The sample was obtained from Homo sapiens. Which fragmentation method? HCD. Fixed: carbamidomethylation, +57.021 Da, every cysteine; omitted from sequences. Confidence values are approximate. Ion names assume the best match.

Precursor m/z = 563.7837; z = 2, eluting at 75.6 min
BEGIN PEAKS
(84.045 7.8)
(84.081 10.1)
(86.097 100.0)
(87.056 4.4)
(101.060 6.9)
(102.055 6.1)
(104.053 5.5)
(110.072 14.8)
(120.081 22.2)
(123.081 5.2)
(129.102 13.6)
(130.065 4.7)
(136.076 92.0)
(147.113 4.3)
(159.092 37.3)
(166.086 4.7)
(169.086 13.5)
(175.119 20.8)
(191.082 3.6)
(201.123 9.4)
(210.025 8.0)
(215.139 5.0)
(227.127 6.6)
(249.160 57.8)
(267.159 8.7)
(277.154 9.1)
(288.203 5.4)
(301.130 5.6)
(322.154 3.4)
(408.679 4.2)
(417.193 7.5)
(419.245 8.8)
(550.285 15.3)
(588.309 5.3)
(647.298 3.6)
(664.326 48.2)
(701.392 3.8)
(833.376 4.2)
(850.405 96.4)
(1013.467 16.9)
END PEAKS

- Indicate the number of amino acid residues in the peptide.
  Residue count: 8.

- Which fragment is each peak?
  175.12: y1, 288.20: y2, 419.25: y3, 550.29: y4, 664.33: y5, 850.41: y6, 1013.47: y7, 277.15: b2, 647.30: y5-NH3, 833.38: y6-NH3, 417.19: y6-NH3++, 249.16: a2, 301.13: int(WN), 86.10: L/I immonium, 87.06: N immonium, 104.05: M immonium, 136.08: Y immonium, 159.09: W immonium

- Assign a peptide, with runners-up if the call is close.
  LYWNMMLR
Certainty: 90%